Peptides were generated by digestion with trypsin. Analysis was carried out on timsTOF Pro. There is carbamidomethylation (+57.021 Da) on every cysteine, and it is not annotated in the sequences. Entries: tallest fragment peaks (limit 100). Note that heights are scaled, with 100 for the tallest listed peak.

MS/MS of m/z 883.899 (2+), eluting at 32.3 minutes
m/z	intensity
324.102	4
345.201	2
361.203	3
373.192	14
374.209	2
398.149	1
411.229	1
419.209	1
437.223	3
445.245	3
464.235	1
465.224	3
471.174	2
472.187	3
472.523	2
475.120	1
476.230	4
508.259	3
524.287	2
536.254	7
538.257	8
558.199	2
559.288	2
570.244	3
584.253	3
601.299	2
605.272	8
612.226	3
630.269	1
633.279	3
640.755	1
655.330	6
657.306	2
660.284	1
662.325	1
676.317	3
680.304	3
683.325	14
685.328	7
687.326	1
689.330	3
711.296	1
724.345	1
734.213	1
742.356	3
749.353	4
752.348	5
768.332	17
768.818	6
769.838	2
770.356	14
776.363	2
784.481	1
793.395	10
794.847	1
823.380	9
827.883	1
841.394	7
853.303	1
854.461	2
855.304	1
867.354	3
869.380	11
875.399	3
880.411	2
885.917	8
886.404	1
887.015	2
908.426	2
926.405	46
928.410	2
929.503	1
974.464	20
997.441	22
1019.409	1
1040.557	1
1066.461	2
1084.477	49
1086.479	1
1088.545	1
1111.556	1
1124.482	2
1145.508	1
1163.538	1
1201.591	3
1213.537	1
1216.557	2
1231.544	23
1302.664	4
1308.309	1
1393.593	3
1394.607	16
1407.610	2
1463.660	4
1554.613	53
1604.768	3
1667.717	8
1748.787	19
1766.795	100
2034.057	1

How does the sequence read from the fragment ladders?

The precursor at m/z 883.899 with charge 2+ has a neutral mass of 1765.783 Da.

y-ion series, C-terminus onward, starting at 19.018 (water plus a proton):
y2 361.203: +342.185 = a gap that could be R + W
y3 476.230: +115.027 = D
y4 605.272: +129.042 = E
y5 768.332: +163.060 = Y
y6 869.380: +101.048 = T
y7 926.405: +57.025 = G
y8 997.441: +71.036 = A
y9 1084.477: +87.036 = S
y10 1231.544: +147.067 = F
y11 1394.607: +163.063 = Y
y13 1667.717: +273.110 = a gap that could be C(+57.02) + L/I, or S + W
From the final y ion to the whole peptide (MH+): 99.07 = V

b ladder (N-terminus first), start = proton (1.007):
b? 373.192: +372.185 = a gap that this step does not resolve
b? 536.254: +163.062 = Y
b? 683.325: +147.071 = F
b? 770.356: +87.031 = S
b? 841.394: +71.038 = A

Sequence with mass gaps: V[273.110]YFSAGTYED[342.185].

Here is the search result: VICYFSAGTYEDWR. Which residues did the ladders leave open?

Gap 273.110 -> IC[Carbamidomethyl] (273.115)
Gap 342.185 -> WR (342.180)
Calculated mass 1765.777 Da; observed 1765.783 Da.

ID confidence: 99%
Interpreted peaks: 324.102 int. CY, 345.201 a3, 361.203 y2, 373.192 b3, 471.174 int. CYF, 476.230 y3, 508.259 a4, 536.254 b4, 584.253 int. ICYF, 605.272 y4, 655.330 a5, 683.325 b5, 752.348 b6-H2O, 768.332 y5, 768.818 y12-H2O^2, 770.356 b6, 823.380 b7-H2O, 841.394 b7, 869.380 y6, 875.399 precursor-NH3^2, 880.411 b8-H2O, 926.405 y7, 997.441 y8, 1066.461 y9-H2O, 1084.477 y9, 1213.537 y10-H2O, 1231.544 y10, 1394.607 y11, 1554.613 y12, 1667.717 y13, 1766.795 precursor